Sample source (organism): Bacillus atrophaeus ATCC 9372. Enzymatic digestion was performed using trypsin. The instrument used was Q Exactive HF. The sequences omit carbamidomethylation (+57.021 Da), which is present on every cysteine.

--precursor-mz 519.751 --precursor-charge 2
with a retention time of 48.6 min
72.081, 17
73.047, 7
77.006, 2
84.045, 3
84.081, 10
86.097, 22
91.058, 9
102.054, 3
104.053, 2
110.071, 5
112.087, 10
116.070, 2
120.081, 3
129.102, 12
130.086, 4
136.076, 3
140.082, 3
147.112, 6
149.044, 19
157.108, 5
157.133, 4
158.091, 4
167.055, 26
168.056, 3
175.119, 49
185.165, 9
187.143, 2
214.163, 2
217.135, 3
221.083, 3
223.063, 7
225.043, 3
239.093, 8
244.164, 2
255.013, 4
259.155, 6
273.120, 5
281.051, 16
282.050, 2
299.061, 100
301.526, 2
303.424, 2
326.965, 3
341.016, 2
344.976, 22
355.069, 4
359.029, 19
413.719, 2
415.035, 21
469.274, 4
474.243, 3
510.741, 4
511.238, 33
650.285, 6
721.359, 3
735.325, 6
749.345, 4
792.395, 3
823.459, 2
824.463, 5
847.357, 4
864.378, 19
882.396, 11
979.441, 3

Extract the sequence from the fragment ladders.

The neutral mass is 1037.487 Da for the 2+ precursor at m/z 519.751.

Take water plus a proton (19.018) as the start and read the y series from the C-terminus:
y1 175.119: +156.101 = R
y(n) 735.325: +560.206 = residues not identified by this step
y(n) 882.396: +147.071 = F
Delta (MH+ - last y): 156.10 = R

b ions, from the N-terminus, starting at a proton (1.007):
b(n) 650.285: +649.278 = residues not identified by this step
b(n) 749.345: +99.060 = V
b(n) 864.378: +115.033 = D
Last b ion to MH+ minus water: 156.11 = R

b 650.285 plus y 735.325 differs from the neutral mass plus two protons by 346.11 = possibly C(+57.02) + W

So far the sequence reads RF{346.11}VDR, with masses in place of the unread parts.

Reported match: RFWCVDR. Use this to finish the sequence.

WC(cam) accounts for the 346.11 gap (calc. 346.110).
Its calculated mass is 1037.487 Da, and the precursor gives 1037.487.

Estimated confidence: 99%
Explained peaks: V immonium 72.081; R-NH3 immonium 112.087; F immonium 120.081; y1-H2O 157.108; y1-NH3 158.091; y1 175.119; y2-NH3 273.120; precursor-H2O²⁺ 510.741; precursor-NH3²⁺ 511.238; b4 650.285; a5 721.359; y5 735.325; b5 749.345; b6-NH3 847.357; b6 864.378; y6 882.396